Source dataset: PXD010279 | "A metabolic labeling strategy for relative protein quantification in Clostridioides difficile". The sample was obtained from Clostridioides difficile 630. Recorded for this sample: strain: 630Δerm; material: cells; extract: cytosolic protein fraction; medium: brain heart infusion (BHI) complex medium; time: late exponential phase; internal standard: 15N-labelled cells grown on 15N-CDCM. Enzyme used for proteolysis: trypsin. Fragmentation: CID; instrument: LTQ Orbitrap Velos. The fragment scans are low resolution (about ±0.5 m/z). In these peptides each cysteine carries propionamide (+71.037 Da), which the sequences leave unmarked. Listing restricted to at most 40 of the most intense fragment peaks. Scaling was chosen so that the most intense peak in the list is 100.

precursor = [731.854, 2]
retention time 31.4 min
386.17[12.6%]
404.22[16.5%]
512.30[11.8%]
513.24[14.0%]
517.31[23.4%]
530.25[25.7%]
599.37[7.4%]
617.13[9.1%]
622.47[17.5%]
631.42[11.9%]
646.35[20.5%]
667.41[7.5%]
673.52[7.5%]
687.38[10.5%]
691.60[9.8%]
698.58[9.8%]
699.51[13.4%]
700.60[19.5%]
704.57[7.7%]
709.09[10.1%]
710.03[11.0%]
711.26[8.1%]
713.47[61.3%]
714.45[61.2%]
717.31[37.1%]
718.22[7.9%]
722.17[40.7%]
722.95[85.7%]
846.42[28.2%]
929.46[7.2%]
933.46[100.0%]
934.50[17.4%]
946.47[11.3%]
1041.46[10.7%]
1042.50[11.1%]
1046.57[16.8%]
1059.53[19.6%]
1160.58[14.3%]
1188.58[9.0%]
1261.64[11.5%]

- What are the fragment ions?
  y3 +EQK at 404.22, y4 +I at 517.31, y5 +E at 646.35, y6 +A at 717.31, y7 +E at 846.42, y8 +S at 933.46, y9 +L at 1046.57, y10 +N at 1160.58, y11 +T at 1261.64, y11++ at 631.42, b5 at 530.25, b9 at 946.47, b10 +I at 1059.53, b11 +E at 1188.58, y3-H2O at 386.17, y11-H2O++ at 622.47, b5-H2O at 512.30, b5-NH3 at 513.24, b6-H2O at 599.37, b9-NH3 at 929.46, b10-H2O at 1041.46, b10-NH3 at 1042.50, parent-H2O++ at 722.95, y6 iso1 at 718.22, y8 iso1 at 934.50

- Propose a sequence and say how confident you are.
  SNTNLSEAEIEQK
Conf.: very high

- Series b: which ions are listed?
  b5, b9, b10 and b11.

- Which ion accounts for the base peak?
  m/z 933.46 is identified as y8, representing the last 8 residues (SEAEIEQK), charge 1+.